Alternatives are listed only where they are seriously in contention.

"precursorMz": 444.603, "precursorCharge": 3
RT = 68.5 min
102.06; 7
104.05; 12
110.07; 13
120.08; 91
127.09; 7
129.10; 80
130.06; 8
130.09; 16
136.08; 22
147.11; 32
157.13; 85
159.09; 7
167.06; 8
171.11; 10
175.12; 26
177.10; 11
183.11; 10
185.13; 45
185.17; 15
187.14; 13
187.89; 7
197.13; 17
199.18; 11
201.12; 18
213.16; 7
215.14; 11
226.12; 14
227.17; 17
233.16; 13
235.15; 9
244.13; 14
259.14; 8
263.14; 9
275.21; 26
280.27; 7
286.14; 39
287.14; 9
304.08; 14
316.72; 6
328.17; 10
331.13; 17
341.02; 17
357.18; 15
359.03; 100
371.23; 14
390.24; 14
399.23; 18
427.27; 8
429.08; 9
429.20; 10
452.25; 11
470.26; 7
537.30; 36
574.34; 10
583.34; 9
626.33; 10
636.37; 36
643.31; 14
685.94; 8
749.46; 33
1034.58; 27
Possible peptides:
1. LALGDILVFDKK (secure, 99%)
Modified residues: none
Molecular formula: C63H106N14O17
Monoisotopic mass: 1330.7860 Da
Bonds covered: 9 of 11
Precursor neutral mass: 1330.787 Da
Fragment matches:
* 120.08 = imm(F)
* 129.10 = y1-H2O
* 130.09 = y1-NH3
* 147.11 = y1
* 157.13 = a2
* 185.13 = b2
* 275.21 = y2
* 286.14 = int. LGD
* 357.18 = int. ALGD
* 390.24 = y3
* 452.25 = b5-H2O
* 470.26 = b5
* 537.30 = y4
* 574.34 = y10++
* 583.34 = b6
* 636.37 = y5
* 749.46 = y6
* 1034.58 = y9

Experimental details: Sample organism: Maribacter sp. MAR_2009_72. Sample details: strain: MAR_2009_72 (DSM 29384); material: cells; medium: HaHa_100V with 0.3 g/L casamino acids; treatment: galactose; dose: 2 g/L; time: harvest at OD600 0.25. The proteins had been digested by trypsin. Which instrument and fragmentation? Q Exactive HF and HCD.